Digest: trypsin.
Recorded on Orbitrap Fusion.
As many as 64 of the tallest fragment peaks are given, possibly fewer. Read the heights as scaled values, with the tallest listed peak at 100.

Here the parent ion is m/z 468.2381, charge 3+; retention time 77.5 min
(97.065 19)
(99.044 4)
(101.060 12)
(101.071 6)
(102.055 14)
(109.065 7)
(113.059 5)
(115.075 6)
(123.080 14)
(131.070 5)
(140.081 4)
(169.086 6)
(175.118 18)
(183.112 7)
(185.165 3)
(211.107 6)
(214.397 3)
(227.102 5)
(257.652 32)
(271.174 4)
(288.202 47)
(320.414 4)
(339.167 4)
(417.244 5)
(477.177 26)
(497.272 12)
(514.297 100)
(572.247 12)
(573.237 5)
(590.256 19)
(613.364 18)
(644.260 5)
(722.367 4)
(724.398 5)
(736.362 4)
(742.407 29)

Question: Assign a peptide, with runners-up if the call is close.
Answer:
#1 TM[Oxidation]GGNLAEVPELR | 0.99

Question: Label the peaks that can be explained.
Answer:
514.30  y4
288.20  y2
257.65  y4^2
742.41  y6
477.18  b5
590.26  b6
175.12  y1
613.36  y5
102.06  imm. E
497.27  y4-NH3
572.25  b6-H2O
227.10  int. PE
724.40  y6-H2O
573.24  b6-NH3
417.24  y3
271.17  y2-NH3

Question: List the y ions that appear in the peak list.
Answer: y1, y2, y3, y4, y5 and y6.

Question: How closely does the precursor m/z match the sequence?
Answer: The theoretical m/z is 468.2380, which gives an error of +0.2 ppm.